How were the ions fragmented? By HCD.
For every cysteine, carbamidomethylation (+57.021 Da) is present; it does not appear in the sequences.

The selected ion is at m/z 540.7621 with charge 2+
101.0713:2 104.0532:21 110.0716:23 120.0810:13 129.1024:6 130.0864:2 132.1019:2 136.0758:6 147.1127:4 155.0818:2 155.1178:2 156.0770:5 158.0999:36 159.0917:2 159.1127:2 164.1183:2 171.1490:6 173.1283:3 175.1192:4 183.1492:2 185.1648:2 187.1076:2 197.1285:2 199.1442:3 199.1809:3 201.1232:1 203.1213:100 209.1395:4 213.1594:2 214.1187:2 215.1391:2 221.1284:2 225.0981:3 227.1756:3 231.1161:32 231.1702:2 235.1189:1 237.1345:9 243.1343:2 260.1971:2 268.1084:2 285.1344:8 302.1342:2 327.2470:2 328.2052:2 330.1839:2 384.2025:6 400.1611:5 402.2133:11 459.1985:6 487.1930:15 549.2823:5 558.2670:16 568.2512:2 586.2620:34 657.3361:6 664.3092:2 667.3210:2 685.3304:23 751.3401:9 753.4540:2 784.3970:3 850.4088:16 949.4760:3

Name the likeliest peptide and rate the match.
MVVSDFHVF
Match confidence: 99%

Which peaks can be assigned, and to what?
203.1213 is a2, 231.1161 is b2, 110.0716 is Imm-H, 104.0532 is Imm-M, 850.4088 is y7, 487.1930 is internal SDFH, 120.0810 is Imm-F, 402.2133 is y3, 237.1345 is internal HV, 751.3401 is y6, 285.1344 is internal FH, 384.2025 is y3-H2O, 171.1490 is internal VV-CO, 549.2823 is y4, 400.1611 is internal DFH, 209.1395 is internal HV-CO, 949.4760 is y8, 199.1442 is internal VV, 664.3092 is y5, 187.1076 is internal VS, 330.1839 is b3, 302.1342 is internal VSD, 159.1127 is internal VS-CO

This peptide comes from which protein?
Monoglyceride lipase (MGLL, Q99685), residues 88 to 96.

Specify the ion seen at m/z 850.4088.
m/z 850.4088 is assigned as y7, that is, the last 7 residues (VSDFHVF), charge 1+.